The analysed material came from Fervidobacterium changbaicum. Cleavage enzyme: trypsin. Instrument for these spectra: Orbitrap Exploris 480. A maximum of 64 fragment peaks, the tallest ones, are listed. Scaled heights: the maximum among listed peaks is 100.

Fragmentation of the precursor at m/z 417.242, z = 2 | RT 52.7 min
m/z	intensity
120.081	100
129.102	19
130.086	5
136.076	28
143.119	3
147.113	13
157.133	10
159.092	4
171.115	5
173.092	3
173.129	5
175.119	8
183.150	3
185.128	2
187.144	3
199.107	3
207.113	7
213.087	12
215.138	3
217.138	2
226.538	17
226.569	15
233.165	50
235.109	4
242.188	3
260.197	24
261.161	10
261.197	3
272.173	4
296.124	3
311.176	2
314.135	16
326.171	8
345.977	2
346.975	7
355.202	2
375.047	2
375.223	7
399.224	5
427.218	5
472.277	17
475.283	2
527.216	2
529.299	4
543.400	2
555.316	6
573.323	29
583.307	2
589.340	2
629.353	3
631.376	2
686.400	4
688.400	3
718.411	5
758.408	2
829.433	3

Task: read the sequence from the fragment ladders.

Charge 2+ and m/z 417.242 put the neutral mass of the precursor at 832.469 Da.

y series, C-terminal residue first, counted from water plus a proton (19.018):
y1 147.113: +128.095 = K
y2 260.197: +113.084 = L/I
y3 375.223: +115.026 = D
y4 472.277: +97.054 = P
y5 573.323: +101.046 = T
y6 686.400: +113.077 = L/I
The whole peptide (MH+) lies 147.08 above the last y ion, matching F

The spectrum matches FITPDLK, whose calculated mass is 832.469 Da. The ladders do not distinguish L from I.

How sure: confident
Peak annotations:
- 120.081: Imm-F
- 129.102: y1-H2O
- 130.086: y1-NH3
- 147.113: y1
- 171.115: int. TP-CO
- 187.144: int. IT-CO
- 199.107: int. TP
- 213.087: int. PD
- 215.138: int. IT
- 233.165: a2
- 242.188: y2-H2O
- 260.197: y2
- 261.161: b2
- 296.124: int. TPD-H2O
- 314.135: int. TPD
- 326.171: int. PDL
- 375.223: y3
- 427.218: int. ITPD
- 472.277: y4
- 555.316: y5-H2O
- 573.323: y5
- 686.400: y6